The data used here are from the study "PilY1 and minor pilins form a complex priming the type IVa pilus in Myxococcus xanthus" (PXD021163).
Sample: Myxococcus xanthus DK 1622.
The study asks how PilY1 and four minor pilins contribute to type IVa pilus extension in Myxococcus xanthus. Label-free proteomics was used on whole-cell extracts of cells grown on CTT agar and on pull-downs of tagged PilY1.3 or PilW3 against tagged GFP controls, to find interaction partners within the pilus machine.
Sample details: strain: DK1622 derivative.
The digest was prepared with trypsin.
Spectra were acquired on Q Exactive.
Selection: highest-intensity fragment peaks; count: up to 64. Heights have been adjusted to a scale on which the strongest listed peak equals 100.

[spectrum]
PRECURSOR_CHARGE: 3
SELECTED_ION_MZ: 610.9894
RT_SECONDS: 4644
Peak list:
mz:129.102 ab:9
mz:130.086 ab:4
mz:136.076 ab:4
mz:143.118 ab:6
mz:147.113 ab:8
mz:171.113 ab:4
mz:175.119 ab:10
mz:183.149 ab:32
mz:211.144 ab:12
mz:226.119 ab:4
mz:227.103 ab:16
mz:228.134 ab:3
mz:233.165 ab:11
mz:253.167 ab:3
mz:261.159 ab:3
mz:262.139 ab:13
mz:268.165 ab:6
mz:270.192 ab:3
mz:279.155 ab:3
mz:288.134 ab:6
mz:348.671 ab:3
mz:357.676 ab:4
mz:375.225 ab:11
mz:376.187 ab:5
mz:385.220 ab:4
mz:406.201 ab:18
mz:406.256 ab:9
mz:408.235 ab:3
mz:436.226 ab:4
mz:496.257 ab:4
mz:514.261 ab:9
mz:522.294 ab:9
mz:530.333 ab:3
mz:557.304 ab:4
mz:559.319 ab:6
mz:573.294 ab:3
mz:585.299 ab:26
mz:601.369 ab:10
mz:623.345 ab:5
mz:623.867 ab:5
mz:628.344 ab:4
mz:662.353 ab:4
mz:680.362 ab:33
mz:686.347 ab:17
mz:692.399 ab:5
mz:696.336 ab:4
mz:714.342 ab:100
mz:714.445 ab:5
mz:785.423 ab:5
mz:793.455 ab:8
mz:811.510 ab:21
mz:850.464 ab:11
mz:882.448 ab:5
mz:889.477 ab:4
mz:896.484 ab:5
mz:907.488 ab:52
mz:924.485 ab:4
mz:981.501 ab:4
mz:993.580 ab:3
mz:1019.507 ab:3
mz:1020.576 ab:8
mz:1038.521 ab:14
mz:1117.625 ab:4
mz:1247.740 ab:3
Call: LRDEAEPLGGLGTFLDK
Probability correct: 99%
Calculated monoisotopic mass: 1829.9523 Da
Precursor error: -3.3 ppm
Explained intensity: 83%
From protein: Lipoprotein (MXAN_4329, Q1D4C0)
Protein positions: 28-44
Species: Myxococcus xanthus
Residues the ladder does not order: none
Explained peaks: [(147.113, "y_1"), (262.139, "y_2"), (375.225, "y_3"), (522.294, "y_4"), (623.345, "y_5"), (680.362, "y_6"), (793.455, "y_7"), (850.464, "y_8"), (907.488, "y_9"), (1020.576, "y_10"), (1117.625, "y_11"), (559.319, "y_11(2+)"), (573.294, "y_16(3+)"), (270.192, "b_2"), (385.220, "b_3"), (514.261, "b_4"), (585.299, "b_5"), (714.342, "b_6"), (357.676, "b_6(2+)"), (406.201, "b_7(2+)"), (924.485, "b_8"), (981.501, "b_9"), (1038.521, "b_10"), (785.423, "b_15(2+)"), (129.102, "y_1-H2O"), (130.086, "y_1-NH3"), (662.353, "y_6-H2O"), (889.477, "y_9-H2O"), (253.167, "b_2-NH3"), (496.257, "b_4-H2O"), (696.336, "b_6-H2O"), (348.671, "b_6-H2O(2+)"), (557.304, "a_5"), (686.347, "a_6"), (896.484, "a_8"), (143.118, "internal LG-CO"), (171.113, "internal LG"), (183.149, "internal PL-CO"), (211.144, "internal PL"), (227.103, "internal EP"), (228.134, "internal LGG"), (233.165, "internal FL-CO"), (261.159, "internal FL"), (268.165, "internal PLG"), (376.187, "internal FLD")]